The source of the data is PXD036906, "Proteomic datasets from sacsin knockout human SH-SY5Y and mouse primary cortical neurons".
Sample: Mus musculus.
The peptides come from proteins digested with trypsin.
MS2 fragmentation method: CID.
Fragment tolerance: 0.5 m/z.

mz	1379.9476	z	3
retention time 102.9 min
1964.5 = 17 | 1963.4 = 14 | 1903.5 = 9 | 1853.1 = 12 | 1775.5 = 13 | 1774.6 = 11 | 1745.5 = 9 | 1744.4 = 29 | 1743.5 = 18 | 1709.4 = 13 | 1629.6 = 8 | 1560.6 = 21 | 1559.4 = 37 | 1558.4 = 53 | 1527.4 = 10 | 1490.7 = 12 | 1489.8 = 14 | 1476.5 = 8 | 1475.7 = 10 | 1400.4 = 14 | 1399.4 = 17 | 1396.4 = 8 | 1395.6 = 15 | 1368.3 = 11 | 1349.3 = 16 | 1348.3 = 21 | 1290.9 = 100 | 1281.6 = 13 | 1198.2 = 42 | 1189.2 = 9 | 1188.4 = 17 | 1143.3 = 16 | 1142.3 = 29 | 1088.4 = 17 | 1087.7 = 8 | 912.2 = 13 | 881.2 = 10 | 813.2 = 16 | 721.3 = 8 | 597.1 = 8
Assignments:
| m/z | ion |
|---|---|
| 597.1 | y5 |
| 813.2 | y7 |
| 912.2 | y8 |
| 1142.3 | y10 |
| 1399.4 | y13 |
| 1527.4 | y15 |
| 1774.6 | y17 |
| 1088.4 | y21 2+ |
| 1198.2 | y23 2+ |
| 1290.9 | y25 2+ |
| 1395.6 | y27 2+ |
| 1475.7 | y28 2+ |
| 1629.6 | y30 2+ |
| 1709.4 | y31 2+ |
| 721.3 | b4 |
| 881.2 | b5 |
| 1188.4 | b7 |
| 1348.3 | b8 |
| 1558.4 | b10 |
| 1743.5 | b12 |
| 1963.4 | b14 |
| 1853.1 | b31 2+ |
| 1281.6 | y25-H2O 2+ |
| 1903.5 | y18 or b32 2+ |
| 1143.3 | y10 M+1 |
| 1189.2 | b7 M+1 |
| 1349.3 | b8 M+1 |
| 1400.4 | y13 M+1 |
| 1559.4 | b10 M+1 |
| 1775.5 | y17 M+1 |
| 1964.5 | b14 M+1 |
Ranked matches: {"(+229.16)-FMNVC(+57.02)FC(+57.02)C(+57.02)PIGQGYGLTESC(+57.02)GAGTVTEVTDYTTGR": 0.90}
Molecular formula: C172[13C]4H270N45[15N]O59S5; Calculated mass: 4136.8249 Da; Backbone bonds with an ion: 15 of 34; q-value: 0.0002; Precursor neutral mass: 4136.821 Da